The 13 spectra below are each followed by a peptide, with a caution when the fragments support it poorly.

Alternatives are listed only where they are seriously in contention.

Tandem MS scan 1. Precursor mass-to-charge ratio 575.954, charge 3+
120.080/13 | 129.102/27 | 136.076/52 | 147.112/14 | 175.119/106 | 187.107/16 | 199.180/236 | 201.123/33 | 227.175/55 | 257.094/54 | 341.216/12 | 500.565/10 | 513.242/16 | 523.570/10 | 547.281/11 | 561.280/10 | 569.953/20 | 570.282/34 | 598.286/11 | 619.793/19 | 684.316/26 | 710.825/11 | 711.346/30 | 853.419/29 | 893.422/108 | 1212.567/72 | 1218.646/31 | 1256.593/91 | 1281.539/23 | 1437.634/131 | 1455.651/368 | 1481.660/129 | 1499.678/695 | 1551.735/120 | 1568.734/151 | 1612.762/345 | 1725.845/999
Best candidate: no peptide assigned

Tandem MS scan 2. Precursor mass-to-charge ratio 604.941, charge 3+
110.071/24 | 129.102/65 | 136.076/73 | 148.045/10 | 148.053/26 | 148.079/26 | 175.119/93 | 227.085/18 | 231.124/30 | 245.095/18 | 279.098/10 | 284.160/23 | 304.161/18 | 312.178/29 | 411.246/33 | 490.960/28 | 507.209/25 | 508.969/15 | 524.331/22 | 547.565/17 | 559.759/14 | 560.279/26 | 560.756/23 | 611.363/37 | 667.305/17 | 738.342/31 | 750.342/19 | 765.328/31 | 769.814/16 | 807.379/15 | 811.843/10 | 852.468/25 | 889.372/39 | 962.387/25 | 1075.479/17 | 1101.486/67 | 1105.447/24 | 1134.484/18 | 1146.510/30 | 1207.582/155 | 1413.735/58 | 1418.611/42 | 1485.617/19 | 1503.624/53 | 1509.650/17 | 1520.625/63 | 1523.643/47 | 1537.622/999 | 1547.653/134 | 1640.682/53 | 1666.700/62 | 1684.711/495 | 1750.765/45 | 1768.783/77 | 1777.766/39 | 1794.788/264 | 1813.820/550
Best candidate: KHEAIETDIAAYEER plus a calcium ion in place of two protons (+37.947 Da), site not determined, 90%
Fragment ions:
* 110.071 = imm H
* 136.076 = imm Y
* 175.119 = y1
* 304.161 = y2
* 667.305 = y5
* 738.342 = y6
* 765.328 = y13-H2O++
* 962.387 = b8
* 1075.479 = b9
* 1105.447 = y9
* 1146.510 = b10
* 1418.611 = y12
* 1509.650 = b13
* 1547.653 = y13
* 1666.700 = y14-H2O
* 1684.711 = y14

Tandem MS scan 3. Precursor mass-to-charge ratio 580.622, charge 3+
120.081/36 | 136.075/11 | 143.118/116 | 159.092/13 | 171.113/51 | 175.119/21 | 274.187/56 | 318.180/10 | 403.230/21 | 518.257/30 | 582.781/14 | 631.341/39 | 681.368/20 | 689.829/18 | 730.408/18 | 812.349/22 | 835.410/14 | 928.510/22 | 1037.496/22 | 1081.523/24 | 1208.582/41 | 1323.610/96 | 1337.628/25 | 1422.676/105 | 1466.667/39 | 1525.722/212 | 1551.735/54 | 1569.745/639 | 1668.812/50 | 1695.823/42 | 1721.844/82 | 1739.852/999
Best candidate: AVFVDLEPTVIDEVR plus a calcium ion in place of two protons (+37.947 Da), site not determined, 90%
Fragment ions:
* 120.081 = imm F
* 143.118 = a2
* 171.113 = b2
* 175.119 = y1
* 274.187 = y2
* 318.180 = b3
* 403.230 = y3
* 518.257 = y4
* 631.341 = y5
* 730.408 = y6
* 812.349 = b7
* 928.510 = y8
* 1208.582 = y10
* 1323.610 = y11
* 1337.628 = b12
* 1422.676 = y12
* 1466.667 = b13
* 1551.735 = y13-H2O
* 1569.745 = y13
* 1668.812 = y14
* 1739.852 = precursor

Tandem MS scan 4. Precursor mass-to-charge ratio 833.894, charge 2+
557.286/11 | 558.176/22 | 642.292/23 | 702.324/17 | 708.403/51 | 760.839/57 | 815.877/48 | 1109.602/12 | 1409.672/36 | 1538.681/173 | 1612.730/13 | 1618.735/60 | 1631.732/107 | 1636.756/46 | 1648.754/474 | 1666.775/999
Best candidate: QEYDESGPSIVHRK with a sodium ion in place of a proton (+21.982 Da); the site is not settled, 40%; or something else, 60%
Fragment ions:
* 558.176 = b4
* 760.839 = b13++
* 1109.602 = y10
* 1409.672 = y12
* 1666.775 = precursor

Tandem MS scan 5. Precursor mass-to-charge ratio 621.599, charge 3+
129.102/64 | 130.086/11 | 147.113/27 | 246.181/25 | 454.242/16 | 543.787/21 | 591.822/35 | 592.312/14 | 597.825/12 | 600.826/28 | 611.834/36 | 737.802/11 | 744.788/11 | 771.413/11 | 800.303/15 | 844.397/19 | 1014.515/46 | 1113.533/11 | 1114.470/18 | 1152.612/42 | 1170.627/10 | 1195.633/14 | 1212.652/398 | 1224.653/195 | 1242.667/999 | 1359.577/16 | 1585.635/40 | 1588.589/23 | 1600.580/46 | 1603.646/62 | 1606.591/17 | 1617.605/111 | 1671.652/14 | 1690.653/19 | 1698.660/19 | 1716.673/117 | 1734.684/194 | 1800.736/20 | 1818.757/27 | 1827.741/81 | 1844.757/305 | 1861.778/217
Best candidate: KMEDSVGC[+57.0215]LETAEEVK with a calcium ion in place of two protons (+37.947 Da) (unlocalised), 40%; or something else, 60%
Fragment ions:
* 129.102 = y1-H2O
* 130.086 = y1-NH3
* 147.113 = y1
* 246.181 = y2
* 737.802 = y13++
* 744.788 = b13++
* 800.303 = b14-H2O++
* 1359.577 = y12
* 1585.635 = y14-H2O
* 1600.580 = b14-NH3
* 1603.646 = y14
* 1617.605 = b14
* 1698.660 = b15-H2O
* 1716.673 = b15
* 1734.684 = y15

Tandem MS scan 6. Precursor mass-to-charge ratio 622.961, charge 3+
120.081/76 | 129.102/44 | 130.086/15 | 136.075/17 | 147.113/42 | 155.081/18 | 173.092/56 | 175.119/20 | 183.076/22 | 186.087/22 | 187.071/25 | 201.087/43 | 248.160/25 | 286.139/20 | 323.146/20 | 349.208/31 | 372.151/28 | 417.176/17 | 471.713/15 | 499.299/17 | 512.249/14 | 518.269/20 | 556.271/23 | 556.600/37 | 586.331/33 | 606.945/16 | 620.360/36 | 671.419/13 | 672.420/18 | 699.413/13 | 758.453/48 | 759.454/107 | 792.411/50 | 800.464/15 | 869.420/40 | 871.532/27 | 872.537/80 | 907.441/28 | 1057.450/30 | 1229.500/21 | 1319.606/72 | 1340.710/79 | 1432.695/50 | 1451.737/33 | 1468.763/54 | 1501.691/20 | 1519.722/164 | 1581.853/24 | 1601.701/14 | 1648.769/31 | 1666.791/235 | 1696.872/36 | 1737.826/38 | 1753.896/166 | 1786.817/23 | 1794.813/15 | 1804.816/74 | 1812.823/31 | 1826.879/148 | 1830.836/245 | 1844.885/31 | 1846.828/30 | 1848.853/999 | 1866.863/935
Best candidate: EAFSLFDKDGDGTITTK with a sodium ion in place of a proton (+21.982 Da) (unlocalised), 90%
Fragment ions:
* 120.081 = imm F
* 129.102 = y1-H2O
* 130.086 = y1-NH3
* 147.113 = y1
* 173.092 = a2
* 183.076 = b2-H2O
* 201.087 = b2
* 248.160 = y2
* 349.208 = y3
* 417.176 = b4-H2O
* 518.269 = y10++
* 556.271 = y15+++
* 620.360 = y6
* 792.411 = y8
* 869.420 = y16++
* 907.441 = y9
* 1057.450 = b9-H2O
* 1229.500 = b11-H2O
* 1319.606 = y12
* 1432.695 = y13
* 1519.722 = y14
* 1601.701 = b15-H2O
* 1648.769 = y15-H2O
* 1666.791 = y15
* 1737.826 = y16
* 1866.863 = precursor

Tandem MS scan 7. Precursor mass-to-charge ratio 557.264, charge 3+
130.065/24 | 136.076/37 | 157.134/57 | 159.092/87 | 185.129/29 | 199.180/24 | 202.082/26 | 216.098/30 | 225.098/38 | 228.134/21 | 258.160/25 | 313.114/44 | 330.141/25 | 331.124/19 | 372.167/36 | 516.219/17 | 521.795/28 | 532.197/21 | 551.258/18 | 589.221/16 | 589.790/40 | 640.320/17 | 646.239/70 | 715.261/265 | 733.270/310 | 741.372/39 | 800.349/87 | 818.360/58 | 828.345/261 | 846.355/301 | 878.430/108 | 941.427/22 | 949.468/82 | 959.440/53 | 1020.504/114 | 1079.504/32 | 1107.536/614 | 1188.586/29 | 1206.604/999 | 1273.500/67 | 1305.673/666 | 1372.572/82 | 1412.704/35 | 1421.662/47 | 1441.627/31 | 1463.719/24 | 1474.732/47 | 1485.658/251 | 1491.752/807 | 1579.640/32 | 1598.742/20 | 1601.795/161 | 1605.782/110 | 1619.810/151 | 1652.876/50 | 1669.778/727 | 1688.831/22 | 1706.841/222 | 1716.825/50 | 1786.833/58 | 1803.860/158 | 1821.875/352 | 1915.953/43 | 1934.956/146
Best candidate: unknown

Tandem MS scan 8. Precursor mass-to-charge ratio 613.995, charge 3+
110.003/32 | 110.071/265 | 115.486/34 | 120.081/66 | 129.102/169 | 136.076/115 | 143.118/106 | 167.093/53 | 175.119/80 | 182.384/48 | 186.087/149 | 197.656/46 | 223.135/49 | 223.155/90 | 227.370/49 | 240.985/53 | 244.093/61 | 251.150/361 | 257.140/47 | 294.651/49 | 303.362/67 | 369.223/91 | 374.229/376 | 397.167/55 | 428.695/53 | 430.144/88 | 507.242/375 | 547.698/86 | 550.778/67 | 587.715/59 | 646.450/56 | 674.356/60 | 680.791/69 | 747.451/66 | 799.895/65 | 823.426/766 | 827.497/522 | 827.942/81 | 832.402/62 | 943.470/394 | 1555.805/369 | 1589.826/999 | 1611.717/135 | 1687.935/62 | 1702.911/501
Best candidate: HLEINPDH[+57.0215]PIVETLR, 30%; or HLEINPD[+57.0215]HPIVETLR, 5%; or something else, 65%
These differ only in where the modification sits.
Fragment ions under the best match:
* 110.071 = imm H
* 175.119 = y1
* 223.155 = a2
* 251.150 = b2
* 507.242 = b8++
* 674.356 = y11++
* 827.497 = y7
* 1589.826 = y13
* 1702.911 = y14

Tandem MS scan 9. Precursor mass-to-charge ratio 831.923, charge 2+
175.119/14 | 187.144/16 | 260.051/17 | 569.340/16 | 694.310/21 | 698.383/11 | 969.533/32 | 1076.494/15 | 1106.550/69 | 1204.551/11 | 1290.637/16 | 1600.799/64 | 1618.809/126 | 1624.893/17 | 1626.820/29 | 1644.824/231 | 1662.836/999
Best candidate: TGAIVDVPVGEELLGR + a calcium ion in place of two protons (+37.947 Da) (site open), 40%; or something else, 60%
Fragment ions:
* 175.119 = y1
* 569.340 = y5-H2O
* 694.310 = b7
* 698.383 = y6-H2O
* 969.533 = y9
* 1076.494 = b11
* 1204.551 = y11-NH3
* 1662.836 = precursor

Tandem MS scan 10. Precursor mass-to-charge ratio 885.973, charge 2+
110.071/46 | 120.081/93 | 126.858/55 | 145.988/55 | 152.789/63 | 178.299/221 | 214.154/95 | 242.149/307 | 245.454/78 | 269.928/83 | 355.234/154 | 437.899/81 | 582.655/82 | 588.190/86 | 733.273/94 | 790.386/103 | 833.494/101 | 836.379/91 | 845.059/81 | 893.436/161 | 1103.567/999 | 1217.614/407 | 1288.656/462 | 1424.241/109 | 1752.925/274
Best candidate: QLLQANPILES[+27.9949]FGNAK, 35%; or something else, 65%
Fragment ions:
* 120.081 = imm F
* 214.154 = a2
* 242.149 = b2
* 355.234 = b3
* 893.436 = y8
* 1103.567 = y10
* 1217.614 = y11
* 1288.656 = y12

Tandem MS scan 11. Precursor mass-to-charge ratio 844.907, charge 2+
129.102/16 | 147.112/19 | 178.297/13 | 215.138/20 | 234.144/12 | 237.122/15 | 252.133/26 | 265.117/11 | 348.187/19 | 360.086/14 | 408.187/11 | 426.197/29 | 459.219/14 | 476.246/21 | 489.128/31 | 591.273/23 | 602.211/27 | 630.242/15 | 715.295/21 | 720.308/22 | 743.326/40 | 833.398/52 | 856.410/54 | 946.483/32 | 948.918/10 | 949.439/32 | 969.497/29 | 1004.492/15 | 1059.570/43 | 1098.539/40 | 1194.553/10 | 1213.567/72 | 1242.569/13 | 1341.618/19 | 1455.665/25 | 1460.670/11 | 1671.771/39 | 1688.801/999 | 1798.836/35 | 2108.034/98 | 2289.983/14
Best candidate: M[+15.9949]E[-18.0106]EEILLLEDQNSK, 30%; or M[+15.9949]EE[-18.0106]EILLLEDQNSK, 30%; or M[+15.9949]EEE[-18.0106]ILLLEDQNSK, 30%
These differ only in where the modification sits.
Fragment ions under the best match:
* 129.102 = y1-H2O
* 147.112 = y1
* 234.144 = y2
* 348.187 = y3
* 459.219 = y4-NH3
* 476.246 = y4
* 591.273 = y5
* 630.242 = b5
* 720.308 = y6
* 743.326 = b6
* 833.398 = y7
* 856.410 = b7
* 946.483 = y8
* 969.497 = b8
* 1059.570 = y9
* 1098.539 = b9
* 1213.567 = b10
* 1341.618 = b11
* 1455.665 = b12
* 1688.801 = precursor

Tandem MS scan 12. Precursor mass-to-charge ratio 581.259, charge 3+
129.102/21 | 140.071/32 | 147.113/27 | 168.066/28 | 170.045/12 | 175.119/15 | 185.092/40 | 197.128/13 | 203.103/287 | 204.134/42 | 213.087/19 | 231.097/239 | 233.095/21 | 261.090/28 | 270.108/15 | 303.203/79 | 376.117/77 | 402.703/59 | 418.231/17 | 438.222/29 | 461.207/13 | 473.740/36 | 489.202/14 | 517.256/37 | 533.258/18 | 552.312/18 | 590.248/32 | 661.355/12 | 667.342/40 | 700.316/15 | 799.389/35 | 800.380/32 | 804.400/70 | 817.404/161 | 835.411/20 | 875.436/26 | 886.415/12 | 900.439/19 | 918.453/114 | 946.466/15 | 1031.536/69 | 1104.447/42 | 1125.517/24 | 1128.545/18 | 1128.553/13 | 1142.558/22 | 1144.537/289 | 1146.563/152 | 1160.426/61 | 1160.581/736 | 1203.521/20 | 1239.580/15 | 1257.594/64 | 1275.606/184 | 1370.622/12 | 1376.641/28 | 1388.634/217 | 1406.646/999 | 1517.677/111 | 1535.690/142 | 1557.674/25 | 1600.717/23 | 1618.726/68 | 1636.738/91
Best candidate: TEMED[+57.0215]LMSSKDDVGK, 15%; or TEMEDLM[+57.0215]SSKDDVGK, 10%; or TEME[+57.0215]DLMSSKDDVGK, 5%; or something else, 70%
These differ only in where the modification sits.
Fragment ions under the best match:
* 129.102 = y1-H2O
* 147.113 = y1
* 203.103 = a2
* 204.134 = y2
* 213.087 = b2-H2O
* 231.097 = b2
* 303.203 = y3
* 418.231 = y4
* 533.258 = y5
* 661.355 = y6
* 817.404 = y8-H2O
* 835.411 = y8

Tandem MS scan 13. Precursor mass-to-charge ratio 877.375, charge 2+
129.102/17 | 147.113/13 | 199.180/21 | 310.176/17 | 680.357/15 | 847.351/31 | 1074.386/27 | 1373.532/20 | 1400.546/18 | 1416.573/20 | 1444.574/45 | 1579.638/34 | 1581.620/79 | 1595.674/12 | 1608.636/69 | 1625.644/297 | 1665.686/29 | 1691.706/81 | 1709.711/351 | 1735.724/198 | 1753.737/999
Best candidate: SAVGFNEMEAPTTAYK plus a calcium ion in place of two protons (+37.947 Da), site not determined, 40%; or something else, 60%
Fragment ions:
* 129.102 = y1-H2O
* 147.113 = y1
* 310.176 = y2
* 680.357 = y6
* 1074.386 = b10
* 1373.532 = b13
* 1416.573 = a14
* 1444.574 = b14
* 1595.674 = y14
* 1753.737 = precursor

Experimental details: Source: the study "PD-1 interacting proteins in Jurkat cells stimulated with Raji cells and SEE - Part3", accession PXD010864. The analysed material came from Homo sapiens. Affinity purification-mass spectrometry of Twin-Strep-tagged PD-1 expressed in Jurkat T cells to define the PD-1 interactome after contact with Raji B cells, with or without PD-L1 and the superantigen SEE. Cells were lysed before or 2 and 5 min after contact, with untagged PD-1 Jurkat cells as specificity controls, in three biological replicates. The runs here are peak lists from data-dependent runs used for spectral library building. The digestion used trypsin. Analysis was carried out on Orbitrap Fusion Lumos. Fragment m/z values are singly charged equivalents where a charge could be assigned, and as recorded otherwise.